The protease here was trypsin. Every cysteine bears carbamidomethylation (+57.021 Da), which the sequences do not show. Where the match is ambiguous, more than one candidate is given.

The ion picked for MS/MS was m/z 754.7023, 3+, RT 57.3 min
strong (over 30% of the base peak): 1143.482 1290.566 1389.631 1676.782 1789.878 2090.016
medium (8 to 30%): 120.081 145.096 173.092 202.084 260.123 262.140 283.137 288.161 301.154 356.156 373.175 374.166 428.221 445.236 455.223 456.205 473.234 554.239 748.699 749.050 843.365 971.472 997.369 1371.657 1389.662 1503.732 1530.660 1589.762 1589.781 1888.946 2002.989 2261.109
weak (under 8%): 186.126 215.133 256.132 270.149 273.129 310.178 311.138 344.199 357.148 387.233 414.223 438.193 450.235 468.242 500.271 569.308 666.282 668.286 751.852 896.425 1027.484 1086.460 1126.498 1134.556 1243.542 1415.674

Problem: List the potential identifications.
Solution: {"TASNVISSIVFGDRFNYEDK": 0.99}

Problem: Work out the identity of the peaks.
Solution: {"1789.878": "y_15", "2090.016": "y_18", "1676.782": "y_14", "1143.482": "y_9", "1290.566": "y_10", "1389.631": "y_11", "473.234": "b_5", "145.096": "a_2", "301.154": "internal SNV", "202.084": "internal SN", "971.472": "y_7", "1888.946": "y_16", "356.156": "b_4-H2O", "173.092": "b_2", "262.140": "y_2", "2002.989": "y_17", "456.205": "b_5-NH3", "1589.762": "y_13", "455.223": "b_5-H2O", "1371.657": "y_11-H2O", "554.239": "y_4", "374.166": "b_4", "445.236": "a_5", "120.081": "imm F", "748.699": "parent-H2O(3+)", "373.175": "y_3-H2O", "260.123": "b_3", "283.137": "internal SNV-H2O", "1126.498": "y_9-NH3", "751.852": "y_12(2+)", "668.286": "y_5", "1086.460": "y_8", "357.148": "b_4-NH3"}

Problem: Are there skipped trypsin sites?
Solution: After R14; 1 in total.